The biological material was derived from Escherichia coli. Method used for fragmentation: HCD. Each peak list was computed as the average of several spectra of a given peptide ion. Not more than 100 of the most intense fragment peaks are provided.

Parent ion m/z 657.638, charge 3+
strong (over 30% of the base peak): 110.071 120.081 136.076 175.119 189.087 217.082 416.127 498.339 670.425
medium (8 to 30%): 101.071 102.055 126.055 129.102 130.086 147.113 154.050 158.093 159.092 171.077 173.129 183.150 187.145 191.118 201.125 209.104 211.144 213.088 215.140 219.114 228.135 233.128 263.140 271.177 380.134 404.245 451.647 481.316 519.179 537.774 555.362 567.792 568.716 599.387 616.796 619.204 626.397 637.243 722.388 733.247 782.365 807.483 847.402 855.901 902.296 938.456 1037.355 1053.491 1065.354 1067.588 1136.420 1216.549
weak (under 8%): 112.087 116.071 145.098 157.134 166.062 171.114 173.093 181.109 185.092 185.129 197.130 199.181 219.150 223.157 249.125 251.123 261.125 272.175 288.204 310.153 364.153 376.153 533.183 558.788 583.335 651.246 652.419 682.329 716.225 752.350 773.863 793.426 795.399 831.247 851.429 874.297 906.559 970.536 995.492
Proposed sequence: SEFAENDAYVHATPLIR with a potassium ion in place of a proton (+37.956 Da); the site is not settled
Confidence: firm
Source protein: Dihydrolipoyllysine-residue acetyltransferase component of pyruvate dehydrogenase complex (aceF, P06959)
Organism: Escherichia coli
Fragment annotation:
mz,ion
175.119,y1
288.204,y2
498.339,y4
599.387,y5
670.425,y6
807.483,y7
404.245,y7^2
906.559,y8
217.082,b2
364.153,b3
716.225,b6
902.296,b8
1065.354,b9
651.246,b11^2
158.093,y1-17
271.177,y2-17
481.316,y4-17
652.419,y6-18
189.087,a2
874.297,a8
1037.355,a9
145.098,AT-28 internal
173.093,AT internal
181.109,HA-28 internal
183.150,PL-28 internal
191.118,FA-28 internal
209.104,HA internal
211.144,PL internal
219.114,FA internal
263.140,YV internal
310.153,HAT internal
102.055,imm. E
110.071,imm. H
112.087,imm. R-17
120.081,imm. F
136.076,imm. Y